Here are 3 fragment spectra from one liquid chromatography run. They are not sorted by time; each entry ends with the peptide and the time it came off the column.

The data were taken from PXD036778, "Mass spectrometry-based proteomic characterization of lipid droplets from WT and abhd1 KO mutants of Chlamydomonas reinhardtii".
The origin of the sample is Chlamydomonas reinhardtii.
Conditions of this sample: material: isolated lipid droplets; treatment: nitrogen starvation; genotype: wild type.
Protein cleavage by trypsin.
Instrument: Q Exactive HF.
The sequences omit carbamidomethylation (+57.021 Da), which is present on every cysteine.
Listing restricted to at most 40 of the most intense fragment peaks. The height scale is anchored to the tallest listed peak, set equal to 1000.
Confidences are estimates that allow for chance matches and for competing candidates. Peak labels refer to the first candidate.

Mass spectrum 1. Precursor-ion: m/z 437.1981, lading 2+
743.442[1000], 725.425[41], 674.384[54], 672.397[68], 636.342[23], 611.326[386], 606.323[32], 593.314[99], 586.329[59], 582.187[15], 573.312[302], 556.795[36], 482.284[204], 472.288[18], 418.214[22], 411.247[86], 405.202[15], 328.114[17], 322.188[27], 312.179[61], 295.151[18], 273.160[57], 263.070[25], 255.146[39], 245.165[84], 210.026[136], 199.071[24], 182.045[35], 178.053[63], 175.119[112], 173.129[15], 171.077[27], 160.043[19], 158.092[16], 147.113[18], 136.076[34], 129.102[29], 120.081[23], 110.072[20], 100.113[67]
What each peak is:
  175.119 y1
  312.179 y2
  411.247 y3
  482.284 y4
  611.326 y5
  263.070 b2
  158.092 y1-NH3
  295.151 y2-NH3
  593.314 y5-H2O
  199.071 b2-CH4SO
  328.114 b3-CH4SO
  405.202 precursor-CH4SO^2+
  110.072 imm. H
Candidate peptides:
- DM[Oxidation]EAVHR: secure
Recorded at 38.5 min

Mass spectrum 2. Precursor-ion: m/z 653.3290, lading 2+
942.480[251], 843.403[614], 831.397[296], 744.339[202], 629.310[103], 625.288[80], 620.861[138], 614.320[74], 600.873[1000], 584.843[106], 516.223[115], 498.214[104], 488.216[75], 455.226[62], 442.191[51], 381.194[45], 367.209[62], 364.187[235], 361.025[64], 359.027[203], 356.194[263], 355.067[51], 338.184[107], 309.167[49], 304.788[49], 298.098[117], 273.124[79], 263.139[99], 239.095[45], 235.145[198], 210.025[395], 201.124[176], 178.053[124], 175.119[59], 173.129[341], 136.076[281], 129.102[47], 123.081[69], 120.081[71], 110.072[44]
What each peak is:
  356.194 y3
  516.223 y4
  629.310 y5
  744.339 y6
  843.403 y7
  942.480 y8
  201.124 b2
  364.187 b3
  338.184 y3-H2O
  498.214 y4-H2O
  173.129 a2
  235.145 internal-YV-CO
  263.139 internal-YV
  298.098 internal-CH
  488.216 internal-VDLC
  110.072 imm. H
  136.076 imm. Y
Candidate peptides:
- SIYVVDLCHSL: secure
Recorded at 114.9 min

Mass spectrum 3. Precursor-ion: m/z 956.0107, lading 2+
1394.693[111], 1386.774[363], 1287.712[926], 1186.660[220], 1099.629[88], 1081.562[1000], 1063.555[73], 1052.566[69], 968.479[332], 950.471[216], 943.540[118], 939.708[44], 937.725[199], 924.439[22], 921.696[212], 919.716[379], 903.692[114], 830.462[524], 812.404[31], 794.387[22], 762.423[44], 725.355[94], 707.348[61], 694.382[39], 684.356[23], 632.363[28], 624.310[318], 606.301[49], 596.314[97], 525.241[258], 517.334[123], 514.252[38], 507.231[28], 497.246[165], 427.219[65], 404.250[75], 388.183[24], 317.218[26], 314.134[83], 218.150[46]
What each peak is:
  218.150 y2
  317.218 y3
  404.250 y4
  517.334 y5
  632.363 y6
  830.462 y8
  943.540 y9
  1099.629 y10
  1186.660 y11
  1287.712 y12
  1386.774 y13
  762.423 y14^2+
  388.183 b4
  525.241 b5
  624.310 b6
  725.355 b7
  968.479 b9
  1081.562 b10
  1394.693 b13
  507.231 b5-H2O
  606.301 b6-H2O
  707.348 b7-H2O
  794.387 b8-H2O
  950.471 b9-H2O
  1063.555 b10-H2O
  497.246 a5
  596.314 a6
  314.134 internal-PTD
  427.219 internal-LPTD
  514.252 internal-PTDLS
Candidate peptides:
- STAQHVTSK[Formyl]LPTDLSVAK: probable
Recorded at 73.6 min